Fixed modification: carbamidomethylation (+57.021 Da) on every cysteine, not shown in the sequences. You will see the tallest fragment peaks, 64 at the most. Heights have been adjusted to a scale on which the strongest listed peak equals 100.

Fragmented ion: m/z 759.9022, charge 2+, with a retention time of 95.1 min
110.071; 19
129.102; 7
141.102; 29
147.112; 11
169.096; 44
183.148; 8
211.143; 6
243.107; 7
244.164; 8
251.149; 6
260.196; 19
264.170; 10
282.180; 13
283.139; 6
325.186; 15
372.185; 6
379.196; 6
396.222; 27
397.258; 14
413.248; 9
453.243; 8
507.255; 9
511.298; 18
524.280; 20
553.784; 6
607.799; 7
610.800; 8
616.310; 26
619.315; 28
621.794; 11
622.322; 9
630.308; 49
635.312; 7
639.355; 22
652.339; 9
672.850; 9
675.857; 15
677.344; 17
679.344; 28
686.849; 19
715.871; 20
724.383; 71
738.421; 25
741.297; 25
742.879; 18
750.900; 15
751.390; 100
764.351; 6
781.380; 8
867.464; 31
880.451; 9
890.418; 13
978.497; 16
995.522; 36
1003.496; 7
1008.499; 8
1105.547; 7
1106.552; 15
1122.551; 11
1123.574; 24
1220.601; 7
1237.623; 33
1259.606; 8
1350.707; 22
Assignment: APLNQQEVQNHIK (very high, 99%)
Modified residues: none
Elemental formula: C65H107N21O21
Calculated monoisotopic mass: 1517.7950 Da
Precursor mass error: -3.4 ppm
Share of listed intensity explained: 84%
Order not fixed by the main ion series: none
Peak assignments:
110.071; 19 "Imm-H"
129.102; 7 "y1-H2O+"
141.102; 29 "a2+"
147.112; 11 "y1+"
169.096; 44 "b2+"
183.148; 8 "PL-CO internal"
211.143; 6 "PL internal"
243.107; 7 "NQ internal"
244.164; 8 "unassigned"
251.149; 6 "HI internal"
260.196; 19 "y2+"
264.170; 10 "b3-H2O+"
282.180; 13 "b3+"
283.139; 6 "unassigned"
325.186; 15 "PLN internal"
372.185; 6 "unassigned"
379.196; 6 "b4-NH3+"
396.222; 27 "b4+"
397.258; 14 "y3+"
413.248; 9 "unassigned"
453.243; 8 "PLNQ internal"
507.255; 9 "b5-NH3+"
511.298; 18 "y4+"
524.280; 20 "b5+"
553.784; 6 "y9-NH3++"
607.799; 7 "unassigned"
610.800; 8 "y10-NH3++"
616.310; 26 "unassigned"
619.315; 28 "y10++"
621.794; 11 "b11-NH3++"
622.322; 9 "y5-NH3+"
630.308; 49 "b11++"
635.312; 7 "b6-NH3+"
639.355; 22 "y5+"
652.339; 9 "b6+"
672.850; 9 "unassigned"
675.857; 15 "y11++"
677.344; 17 "unassigned"
679.344; 28 "unassigned"
686.849; 19 "b12++"
715.871; 20 "y12-NH3++"
724.383; 71 "y12++"
738.421; 25 "y6+"
741.297; 25 "unassigned"
742.879; 18 "unassigned"
750.900; 15 "p-H2O++"
751.390; 100 "p-NH3++"
764.351; 6 "b7-NH3+"
781.380; 8 "b7+"
867.464; 31 "y7+"
880.451; 9 "b8+"
890.418; 13 "unassigned"
978.497; 16 "y8-NH3+"
995.522; 36 "y8+"
1003.496; 7 "unassigned"
1008.499; 8 "b9+"
1105.547; 7 "unassigned"
1106.552; 15 "y9-NH3+"
1122.551; 11 "b10+"
1123.574; 24 "y9+"
1220.601; 7 "y10-NH3+"
1237.623; 33 "y10+"
1259.606; 8 "b11+"
1350.707; 22 "y11+"

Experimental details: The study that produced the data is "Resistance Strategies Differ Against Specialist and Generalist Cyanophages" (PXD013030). Sample details: organism: Synechococcus; treatment: cyanophage infection. Proteolysis was carried out with trypsin. Measured on Q Exactive (HCD).